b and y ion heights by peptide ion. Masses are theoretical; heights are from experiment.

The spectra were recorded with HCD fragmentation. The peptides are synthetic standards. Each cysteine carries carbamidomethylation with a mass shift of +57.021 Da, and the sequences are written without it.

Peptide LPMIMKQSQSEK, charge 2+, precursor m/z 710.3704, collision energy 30
653.828; 100% (y11²⁺)
965.472; 31% (y8)
342.185; 27% (b3)
834.432; 22% (y7)
1078.556; 20% (y9)
1209.597; 20% (y10)
147.113; 19% (y1)
605.302; 17% (y10²⁺)
706.337; 14% (y6)
211.144; 11% (b2)
578.278; 11% (y5)
455.269; 6% (b4)
539.782; 6% (y9²⁺)
363.187; 4% (y3)
483.240; 3% (y8²⁺)

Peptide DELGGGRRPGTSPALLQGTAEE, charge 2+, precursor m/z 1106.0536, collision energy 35
1048.540; 100% (y21²⁺)
984.019; 67% (y20²⁺)
245.077; 27% (b2)
1032.527; 27% (b21²⁺)
277.103; 13% (y2)
634.268; 13% (y6)
685.326; 13% (b7)
732.881; 13% (b15²⁺)
789.423; 13% (b16²⁺)
841.427; 13% (b8)
853.453; 13% (b17²⁺)
358.161; 7% (b3)
747.352; 7% (y7)
932.487; 7% (b19²⁺)
968.006; 7% (b20²⁺)
1028.526; 7% (y10)

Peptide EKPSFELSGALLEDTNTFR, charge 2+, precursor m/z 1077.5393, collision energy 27
948.971; 100% (y17²⁺)
1323.654; 36% (y12)
1236.622; 32% (y11)
995.479; 27% (y8)
882.395; 23% (y7)
1108.563; 23% (y9)
1436.738; 23% (y13)
638.326; 18% (y5)
753.353; 14% (y6)
1046.515; 14% (b10)
1565.781; 14% (y14)
1896.934; 14% (y17)
175.119; 9% (y1)
718.341; 9% (b6)
831.425; 9% (b7)
918.457; 9% (b8)
1013.018; 9% (y18²⁺)
1159.599; 9% (b11)
1179.600; 9% (y10)
1516.753; 9% (b14)
442.230; 5% (b4)

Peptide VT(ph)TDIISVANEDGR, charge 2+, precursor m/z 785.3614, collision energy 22
735.827; 100% (y13²⁺)
847.390; 22% (y8)
661.290; 11% (y6)
960.474; 11% (y9)
590.253; 4% (y5)
760.358; 4% (y7)
723.332; 3% (b6)
281.090; 2% (b2)
497.164; 2% (b4)
610.248; 2% (b5)
1073.559; 2% (y10)
1289.633; 2% (y12)
1188.585; 1% (y11)

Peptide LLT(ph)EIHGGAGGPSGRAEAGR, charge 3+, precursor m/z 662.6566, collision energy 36
600.297; 100% (y14²⁺)
668.827; 93% (y15²⁺)
725.369; 30% (y16²⁺)
571.787; 17% (y13²⁺)
789.890; 13% (y17²⁺)
303.178; 8% (y3)
227.175; 6% (b2)
507.757; 6% (y11²⁺)
543.276; 6% (y12²⁺)
175.119; 5% (y1)
503.257; 4% (y5)
408.189; 2% (b3)
432.220; 2% (y4)
450.736; 2% (y9²⁺)
479.247; 2% (y10²⁺)
537.232; 2% (b4)
232.140; 1% (y2)
787.375; 1% (b6)
803.412; 1% (y8)
1183.551; 1% (b12)